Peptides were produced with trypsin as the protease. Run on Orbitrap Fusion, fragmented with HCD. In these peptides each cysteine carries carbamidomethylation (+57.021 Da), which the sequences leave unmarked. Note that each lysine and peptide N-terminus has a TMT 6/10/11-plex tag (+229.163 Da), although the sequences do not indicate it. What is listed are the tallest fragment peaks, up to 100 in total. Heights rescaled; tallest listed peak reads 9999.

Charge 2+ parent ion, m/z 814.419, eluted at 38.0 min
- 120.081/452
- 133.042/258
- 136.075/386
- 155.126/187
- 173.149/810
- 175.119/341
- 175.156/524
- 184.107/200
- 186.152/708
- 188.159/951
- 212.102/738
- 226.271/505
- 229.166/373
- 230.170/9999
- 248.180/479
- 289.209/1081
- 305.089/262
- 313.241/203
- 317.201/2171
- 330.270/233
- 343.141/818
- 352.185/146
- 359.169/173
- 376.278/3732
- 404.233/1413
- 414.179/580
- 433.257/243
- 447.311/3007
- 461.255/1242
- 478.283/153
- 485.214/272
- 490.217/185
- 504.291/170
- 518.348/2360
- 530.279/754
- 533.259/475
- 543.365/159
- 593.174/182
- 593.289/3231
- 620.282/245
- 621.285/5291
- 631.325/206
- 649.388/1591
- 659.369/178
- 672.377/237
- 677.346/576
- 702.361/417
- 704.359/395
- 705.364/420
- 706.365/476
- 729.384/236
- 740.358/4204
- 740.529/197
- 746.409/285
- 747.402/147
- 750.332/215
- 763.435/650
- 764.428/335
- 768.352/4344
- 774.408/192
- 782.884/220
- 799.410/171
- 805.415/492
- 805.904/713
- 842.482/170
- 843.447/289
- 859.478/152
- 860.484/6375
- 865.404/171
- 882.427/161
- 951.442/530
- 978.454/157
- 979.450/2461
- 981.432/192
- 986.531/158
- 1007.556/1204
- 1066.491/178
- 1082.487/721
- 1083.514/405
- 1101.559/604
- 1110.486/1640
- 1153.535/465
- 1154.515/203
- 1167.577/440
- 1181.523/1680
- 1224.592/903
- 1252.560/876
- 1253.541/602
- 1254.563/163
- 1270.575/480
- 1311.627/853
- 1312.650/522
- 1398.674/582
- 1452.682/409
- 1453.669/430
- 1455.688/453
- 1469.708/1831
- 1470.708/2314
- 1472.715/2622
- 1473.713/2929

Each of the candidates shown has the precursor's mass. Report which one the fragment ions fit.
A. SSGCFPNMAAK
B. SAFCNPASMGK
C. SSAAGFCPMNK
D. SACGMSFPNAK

A. Matched b and y ions: 20 for A, 4 for B, 6 for C and 6 for D.

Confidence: secure, 99%
Explained peaks: 230.170 whole tag | 860.484 y6 | 621.285 b4 | 768.352 b5 | 740.358 a5 | 376.278 y1 | 593.289 a4 | 447.311 y2 | 979.450 b7 | 518.348 y3 | 317.201 b1 | 1181.523 b9 | 1110.486 b8 | 649.388 y4 | 404.233 b2 | 461.255 b3 | 1007.556 y7 | 289.209 a1 | 1224.592 y9 | 1252.560 b10 | 1311.627 y10 | 343.141 PNM internal | 212.102 PN internal | 1082.487 a8 | 805.904 prec-NH3²⁺ | 763.435 y5 | 414.179 PNMA internal | 805.415 prec-H2O²⁺ | 1153.535 a9 | 120.081 immonium F | 1167.577 y8 | 746.409 y5-NH3 | 485.214 PNMAA internal | 305.089 SGC internal | 133.042 immonium C(cam) | 433.257 a3 | 184.107 PN-CO internal | 359.169 FPN internal | 865.404 b6